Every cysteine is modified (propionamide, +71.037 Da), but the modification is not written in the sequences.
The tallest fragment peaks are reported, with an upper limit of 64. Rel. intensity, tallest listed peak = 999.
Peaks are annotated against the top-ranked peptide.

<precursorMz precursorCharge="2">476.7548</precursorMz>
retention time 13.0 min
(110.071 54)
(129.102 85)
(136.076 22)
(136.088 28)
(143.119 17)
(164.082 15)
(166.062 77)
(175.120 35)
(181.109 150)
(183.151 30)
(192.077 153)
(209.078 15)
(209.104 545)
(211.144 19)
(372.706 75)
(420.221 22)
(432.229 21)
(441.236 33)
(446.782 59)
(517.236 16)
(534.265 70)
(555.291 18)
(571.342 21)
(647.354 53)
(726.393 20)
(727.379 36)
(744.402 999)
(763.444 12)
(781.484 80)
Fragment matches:
- 744.402: y7
- 209.104: b2
- 181.109: a2
- 372.706: y7^2
- 534.265: y5
- 110.071: immonium H
- 647.354: y6
- 727.379: y7-NH3
- 175.120: y1
- 441.236: y8^2
- 183.151: int PI-CO
- 420.221: y4
- 432.229: y8-H2O^2
- 726.393: y7-H2O
- 211.144: int PI
- 517.236: y5-NH3
Possible sequences:
1. AHPINSSAR 99%
Molecular formula: C39H65N15O13
Monoisotopic mass: 951.4886 Da
Matched intensity: 78%
Bonds covered: 6 of 8
Protein: Putative septation protein SpoVG (spoVG, A0A1M6CUM7)
Residues the ladder does not order: S6-A8

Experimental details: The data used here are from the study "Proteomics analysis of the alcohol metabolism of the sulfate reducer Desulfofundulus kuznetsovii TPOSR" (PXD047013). The sample originates from Desulfofundulus sp. TPOSR. Sample conditions: strain: TPOSR (DSM 110707); genome: GCF_011393055.1; material: cells; treatment: lactate (20 mM) as electron donor; time: mid-exponential phase. The digesting enzyme was trypsin. MS/MS on Orbitrap Exploris 480, fragmentation by HCD.